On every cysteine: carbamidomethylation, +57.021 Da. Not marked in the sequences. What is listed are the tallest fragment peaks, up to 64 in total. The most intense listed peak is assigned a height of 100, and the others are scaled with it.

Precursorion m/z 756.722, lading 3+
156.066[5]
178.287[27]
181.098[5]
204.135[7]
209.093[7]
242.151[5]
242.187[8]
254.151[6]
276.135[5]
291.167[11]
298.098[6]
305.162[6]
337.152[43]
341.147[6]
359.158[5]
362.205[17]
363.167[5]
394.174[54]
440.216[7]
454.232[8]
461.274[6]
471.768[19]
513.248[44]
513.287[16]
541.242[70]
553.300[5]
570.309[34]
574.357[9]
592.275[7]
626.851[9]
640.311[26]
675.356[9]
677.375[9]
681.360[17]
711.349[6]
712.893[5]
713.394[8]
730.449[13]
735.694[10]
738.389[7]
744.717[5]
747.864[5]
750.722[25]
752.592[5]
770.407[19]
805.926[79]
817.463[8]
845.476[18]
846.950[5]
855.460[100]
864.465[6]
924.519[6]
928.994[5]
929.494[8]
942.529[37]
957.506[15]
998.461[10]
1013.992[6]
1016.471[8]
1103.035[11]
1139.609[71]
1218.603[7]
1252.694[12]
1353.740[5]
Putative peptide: EPQGFVADATINTPN[-17.0265]GVLVASGK
Posterior probability: 65%
Not ruled out: EPQGFVADATIN[-17.0265]TPNGVLVASGK (confidence 5%)
Precursor neutral mass: 2267.144 Da
Interpreted peaks (first sequence): 204.135: y2, 291.167: y3, 362.205: y4, 461.274: y5, 574.357: y6, 730.449: y8, 924.519: y10, 513.287: y11(2+), 1139.609: y12, 570.309: y12(2+), 1252.694: y13, 626.851: y13(2+), 1353.740: y14, 677.375: y14(2+), 712.893: y15(2+), 770.407: y16(2+), 805.926: y17(2+), 855.460: y18(2+), 928.994: y19(2+), 957.506: y20(2+), 681.360: y21(3+), 1016.471: b10, 846.950: y18-NH3(2+), 209.093: b2-H2O, 337.152: b3-H2O, 394.174: b4-H2O, 541.242: b5-H2O, 640.311: b6-H2O, 711.349: b7-H2O, 998.461: b10-H2O, 750.722: prec-H2O(3+), 359.158: int ADAT, 713.394: y15(2+) M+1, 929.494: y19(2+) M+1

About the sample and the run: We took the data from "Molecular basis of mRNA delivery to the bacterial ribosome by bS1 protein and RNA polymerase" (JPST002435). Source organism: Escherichia coli. Conditions of this sample: fraction: peptide SEC fraction 8. Enzymatic digestion was performed using trypsin. The measurements used Orbitrap Fusion Lumos as the mass spectrometer and HCD for fragmentation.